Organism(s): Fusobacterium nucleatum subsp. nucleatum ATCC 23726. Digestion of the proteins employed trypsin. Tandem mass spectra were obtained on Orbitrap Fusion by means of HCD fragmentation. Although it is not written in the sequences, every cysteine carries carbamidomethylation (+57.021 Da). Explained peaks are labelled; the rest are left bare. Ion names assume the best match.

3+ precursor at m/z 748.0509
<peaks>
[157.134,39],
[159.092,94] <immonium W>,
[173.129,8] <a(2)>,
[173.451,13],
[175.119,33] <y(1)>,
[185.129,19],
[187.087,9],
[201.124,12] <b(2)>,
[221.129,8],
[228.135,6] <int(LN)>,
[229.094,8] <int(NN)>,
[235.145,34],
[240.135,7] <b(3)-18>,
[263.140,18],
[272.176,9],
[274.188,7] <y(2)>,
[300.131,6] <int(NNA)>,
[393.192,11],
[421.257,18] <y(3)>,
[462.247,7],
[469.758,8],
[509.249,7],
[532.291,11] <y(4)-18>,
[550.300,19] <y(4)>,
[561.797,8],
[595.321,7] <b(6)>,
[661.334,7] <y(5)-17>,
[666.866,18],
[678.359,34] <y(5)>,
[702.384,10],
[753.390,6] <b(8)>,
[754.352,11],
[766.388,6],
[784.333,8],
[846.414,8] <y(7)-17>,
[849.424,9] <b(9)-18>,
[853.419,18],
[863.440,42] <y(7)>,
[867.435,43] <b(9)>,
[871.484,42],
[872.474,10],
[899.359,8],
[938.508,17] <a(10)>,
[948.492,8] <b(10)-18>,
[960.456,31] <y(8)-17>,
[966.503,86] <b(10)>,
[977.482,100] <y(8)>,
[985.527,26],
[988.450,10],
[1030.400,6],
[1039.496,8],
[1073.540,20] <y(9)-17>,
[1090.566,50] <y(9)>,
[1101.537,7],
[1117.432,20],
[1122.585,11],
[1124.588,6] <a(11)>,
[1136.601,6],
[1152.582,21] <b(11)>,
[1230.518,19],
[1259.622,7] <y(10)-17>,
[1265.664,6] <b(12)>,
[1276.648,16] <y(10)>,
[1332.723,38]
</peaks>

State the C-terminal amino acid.
R (arginine).

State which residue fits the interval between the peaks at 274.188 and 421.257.
The residue matching the gap of 147.069 is phenylalanine (F), residue mass 147.068.

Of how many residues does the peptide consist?
20 residues long.

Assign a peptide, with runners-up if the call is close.
1. ISGLSHGTNVWLNNAQEFVR [confident]

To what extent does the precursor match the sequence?
Calculation gives m/z 748.0503, hence an error of +0.8 ppm.

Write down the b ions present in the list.
b2, b6, b8, b9, b10, b11 and b12.